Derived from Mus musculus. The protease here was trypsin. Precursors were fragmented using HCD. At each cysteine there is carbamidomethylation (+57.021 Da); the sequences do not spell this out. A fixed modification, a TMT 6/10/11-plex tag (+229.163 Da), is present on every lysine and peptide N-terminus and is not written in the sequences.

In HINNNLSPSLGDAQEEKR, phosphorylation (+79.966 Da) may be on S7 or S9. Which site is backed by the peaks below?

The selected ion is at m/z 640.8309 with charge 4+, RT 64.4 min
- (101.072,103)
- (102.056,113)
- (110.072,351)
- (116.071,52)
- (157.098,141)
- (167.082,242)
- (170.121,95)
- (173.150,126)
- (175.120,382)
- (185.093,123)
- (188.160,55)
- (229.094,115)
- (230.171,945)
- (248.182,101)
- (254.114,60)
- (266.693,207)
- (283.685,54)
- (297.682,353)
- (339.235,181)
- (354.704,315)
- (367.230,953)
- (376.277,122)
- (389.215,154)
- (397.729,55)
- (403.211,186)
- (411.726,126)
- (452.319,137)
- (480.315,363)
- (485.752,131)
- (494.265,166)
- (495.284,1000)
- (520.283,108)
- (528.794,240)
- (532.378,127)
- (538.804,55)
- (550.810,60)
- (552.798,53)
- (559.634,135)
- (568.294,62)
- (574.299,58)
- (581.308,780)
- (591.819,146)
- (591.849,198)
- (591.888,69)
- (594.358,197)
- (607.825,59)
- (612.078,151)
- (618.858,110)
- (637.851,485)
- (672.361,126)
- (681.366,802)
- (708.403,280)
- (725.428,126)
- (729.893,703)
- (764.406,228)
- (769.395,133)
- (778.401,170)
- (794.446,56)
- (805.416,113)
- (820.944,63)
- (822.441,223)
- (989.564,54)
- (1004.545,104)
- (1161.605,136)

Modification at S7 explains y10^2 at 681.366 and y11^2 at 729.893; modification at S9 does not. The modification is located at S7, i.e. HINNNLS[Phospho]PSLGDAQEEKR.

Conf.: confident
Annotated peaks: 495.284 = y6^2 | 367.230 = b1 | 230.171 = intact tag | 681.366 = y10^2 | 581.308 = y8^2 | 729.893 = y11^2 | 637.851 = y9^2 | 175.120 = y1 | 480.315 = b2 | 297.682 = b3^2 | 110.072 = immonium H | 354.704 = b4^2 | 708.403 = b4 | 167.082 = internal PS-H2O | 764.406 = y12-H3PO4^2 | 822.441 = b5 | 266.693 = y2^2 | 594.358 = b3 | 403.211 = b5-NH3^2 | 339.235 = a1 | 157.098 = internal PS-CO | 452.319 = a2 | 1161.605 = y8 | 532.378 = y2 | 672.361 = y10-H2O^2 | 411.726 = b5^2 | 185.093 = internal PS | 229.094 = internal NN | 805.416 = b5-NH3 | 102.056 = immonium E | 1004.545 = b7-H3PO4 | 101.072 = immonium Q | 820.944 = y13-H3PO4^2 | 794.446 = a5 | 989.564 = y6 | 552.798 = y7^2